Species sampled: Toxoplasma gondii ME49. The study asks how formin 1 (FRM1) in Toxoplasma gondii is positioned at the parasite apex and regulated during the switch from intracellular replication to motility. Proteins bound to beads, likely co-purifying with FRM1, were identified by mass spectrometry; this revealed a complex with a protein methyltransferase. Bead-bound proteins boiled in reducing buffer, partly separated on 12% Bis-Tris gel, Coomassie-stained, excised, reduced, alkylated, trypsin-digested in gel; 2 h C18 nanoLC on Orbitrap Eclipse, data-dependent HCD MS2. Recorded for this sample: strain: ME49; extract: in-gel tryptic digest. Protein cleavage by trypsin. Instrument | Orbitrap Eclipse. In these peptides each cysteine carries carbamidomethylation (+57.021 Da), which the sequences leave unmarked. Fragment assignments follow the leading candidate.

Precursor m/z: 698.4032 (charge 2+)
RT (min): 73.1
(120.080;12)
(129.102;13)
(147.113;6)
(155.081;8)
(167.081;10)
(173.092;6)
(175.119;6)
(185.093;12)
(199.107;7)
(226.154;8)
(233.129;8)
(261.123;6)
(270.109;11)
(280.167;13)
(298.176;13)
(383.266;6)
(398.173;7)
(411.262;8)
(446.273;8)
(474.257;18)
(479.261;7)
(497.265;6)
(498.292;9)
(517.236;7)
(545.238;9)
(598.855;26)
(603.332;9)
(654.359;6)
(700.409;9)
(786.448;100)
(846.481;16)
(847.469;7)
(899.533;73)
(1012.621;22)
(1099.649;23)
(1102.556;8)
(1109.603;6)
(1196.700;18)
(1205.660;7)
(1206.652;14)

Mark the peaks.
ion	m/z
internal-PG	155.081
internal-PS-18	167.081
y1	175.119
internal-PS	185.093
internal-PSL-18	280.167
internal-PSL	298.176
internal-PSLL	411.262
y4	446.273
b6-18	479.261
internal-PSLLS	498.292
y12^2	598.855
y8	786.448
y9	899.533
y10	1012.621
y11	1099.649
y12	1196.700

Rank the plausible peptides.
AGAPSLLSPGVSALR - 99%

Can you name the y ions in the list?
y1, y4, y8, y9, y10, y11 and y12.

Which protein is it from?
PHD-finger domain-containing protein (TGME49_234900, S8EZZ6), residues 1175 to 1189.